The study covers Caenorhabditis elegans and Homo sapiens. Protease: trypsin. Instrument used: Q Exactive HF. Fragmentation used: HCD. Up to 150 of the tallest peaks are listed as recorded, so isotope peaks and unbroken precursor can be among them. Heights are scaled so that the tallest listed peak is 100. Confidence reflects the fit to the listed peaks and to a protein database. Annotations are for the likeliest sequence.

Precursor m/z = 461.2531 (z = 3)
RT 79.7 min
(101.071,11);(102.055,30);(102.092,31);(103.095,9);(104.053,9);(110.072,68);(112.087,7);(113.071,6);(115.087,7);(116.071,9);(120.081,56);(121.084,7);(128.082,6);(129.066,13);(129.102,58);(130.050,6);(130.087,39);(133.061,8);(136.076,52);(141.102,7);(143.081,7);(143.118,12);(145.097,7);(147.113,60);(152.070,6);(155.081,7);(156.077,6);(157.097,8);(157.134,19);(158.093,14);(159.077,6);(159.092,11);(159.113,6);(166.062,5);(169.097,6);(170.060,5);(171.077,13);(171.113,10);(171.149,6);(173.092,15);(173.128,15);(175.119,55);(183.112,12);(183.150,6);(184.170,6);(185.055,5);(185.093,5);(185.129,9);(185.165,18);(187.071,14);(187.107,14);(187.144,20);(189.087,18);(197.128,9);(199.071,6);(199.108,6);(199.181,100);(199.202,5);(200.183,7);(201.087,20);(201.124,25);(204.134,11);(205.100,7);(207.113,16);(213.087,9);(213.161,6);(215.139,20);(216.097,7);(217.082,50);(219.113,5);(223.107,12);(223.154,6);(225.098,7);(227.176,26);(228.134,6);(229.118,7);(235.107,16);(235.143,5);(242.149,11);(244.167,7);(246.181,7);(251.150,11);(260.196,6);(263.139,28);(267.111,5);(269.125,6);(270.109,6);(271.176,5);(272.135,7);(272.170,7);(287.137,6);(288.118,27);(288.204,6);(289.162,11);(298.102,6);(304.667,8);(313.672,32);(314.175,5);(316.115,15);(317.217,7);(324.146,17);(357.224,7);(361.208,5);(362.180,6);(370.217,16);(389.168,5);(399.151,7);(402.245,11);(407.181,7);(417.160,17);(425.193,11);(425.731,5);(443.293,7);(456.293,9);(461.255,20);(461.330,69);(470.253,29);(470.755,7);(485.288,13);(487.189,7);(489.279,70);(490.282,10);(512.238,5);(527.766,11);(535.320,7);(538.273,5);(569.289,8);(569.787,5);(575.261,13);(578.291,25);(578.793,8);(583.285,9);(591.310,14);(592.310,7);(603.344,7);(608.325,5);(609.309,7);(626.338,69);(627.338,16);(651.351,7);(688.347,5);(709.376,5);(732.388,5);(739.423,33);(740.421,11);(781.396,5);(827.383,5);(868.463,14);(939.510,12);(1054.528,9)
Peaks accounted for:
175.119 → y(1)
289.162 → y(2)
402.245 → y(3)
489.279 → y(4)
626.338 → y(5)
313.672 → y(5)²⁺
739.423 → y(6)
370.217 → y(6)²⁺
868.463 → y(7)
939.510 → y(8)
470.253 → y(8)²⁺
1054.528 → y(9)
527.766 → y(9)²⁺
578.291 → y(10)²⁺
227.176 → b(2)
158.093 → y(1)-NH3
272.135 → y(2)-NH3
608.325 → y(5)-H2O
609.309 → y(5)-NH3
304.667 → y(5)-H2O²⁺
361.208 → y(6)-H2O²⁺
425.731 → y(7)-H2O²⁺
569.289 → y(10)-H2O²⁺
199.181 → a(2)
461.255 → p³⁺
270.109 → internal TDA-H2O
288.118 → internal TDA
298.102 → internal DAE-H2O
316.115 → internal DAE
417.160 → internal TDAE
102.055 → imm. E
110.072 → imm. H
112.087 → imm. R-NH3
200.183 → a(2) 13C
314.175 → y(5)²⁺ 13C
470.755 → y(8)²⁺ 13C
490.282 → y(4) 13C
569.787 → y(10)-H2O²⁺ 13C
578.793 → y(10)²⁺ 13C
627.338 → y(5) 13C
740.421 → y(6) 13C
Peptide call: LLTDAELHSLNR
ID confidence: firm, 99%
Elemental formula: C59H100N18O20
Protein: Receptor-mediated endocytosis protein 6 (rme-6, Q9GYH7)
Protein positions: 29-40
Organism: Caenorhabditis elegans
Order taken from the database: none
Likely co-fragmented peptide: WHTLIEANTAVK [z=3] - y(1) 147.113, y(2) 246.181, y(3) 317.217, b(2) 324.146, b(3) 425.193, y(6) 603.344, y(7) 732.388